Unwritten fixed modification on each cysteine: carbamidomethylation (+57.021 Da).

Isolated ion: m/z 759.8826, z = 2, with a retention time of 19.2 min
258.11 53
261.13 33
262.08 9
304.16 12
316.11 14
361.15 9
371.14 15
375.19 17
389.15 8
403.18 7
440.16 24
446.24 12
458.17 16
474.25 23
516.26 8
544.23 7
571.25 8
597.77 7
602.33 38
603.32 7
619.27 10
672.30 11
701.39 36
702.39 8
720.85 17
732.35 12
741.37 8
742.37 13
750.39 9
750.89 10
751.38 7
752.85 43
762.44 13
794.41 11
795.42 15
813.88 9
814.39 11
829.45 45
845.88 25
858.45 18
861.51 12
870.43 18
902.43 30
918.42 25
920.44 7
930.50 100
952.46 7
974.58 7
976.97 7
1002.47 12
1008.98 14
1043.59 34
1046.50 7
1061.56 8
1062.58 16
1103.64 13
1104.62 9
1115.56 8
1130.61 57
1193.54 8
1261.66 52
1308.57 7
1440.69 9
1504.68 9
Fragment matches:
258.11 → b(2)
304.16 → y(2)
361.15 → a(3)
371.14 → b(3)-H2O
375.19 → y(3)
389.15 → b(3)
458.17 → b(4)-H2O
571.25 → b(5)-H2O
602.33 → y(5)
672.30 → b(6)-H2O
701.39 → y(6)
751.38 → p-NH3²⁺
829.45 → y(7)
930.50 → y(8)
1043.59 → y(9)
1130.61 → y(10)
1261.66 → y(11)
Putative peptide: EQMSLTQVQVAER
Estimated confidence: 99%
Molecular formula: C62H107N19O23S
Precursor mass error: -0.1 ppm
Explained intensity: 46%
Backbone bonds with an ion: 9 of 12
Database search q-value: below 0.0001

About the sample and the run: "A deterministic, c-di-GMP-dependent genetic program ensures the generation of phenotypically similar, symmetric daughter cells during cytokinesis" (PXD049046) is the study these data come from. Sample source (organism): Myxococcus xanthus. The sample: material: cells; treatment: biotin 100 µM and cephalexin 35 µg/ml; time: 4 h; medium: 1% CTT liquid medium; extract: streptavidin enrichment of biotinylated proteins, on-bead tryptic digest. The proteins were cleaved with trypsin. Instrument and fragmentation method: Orbitrap Exploris 480, HCD.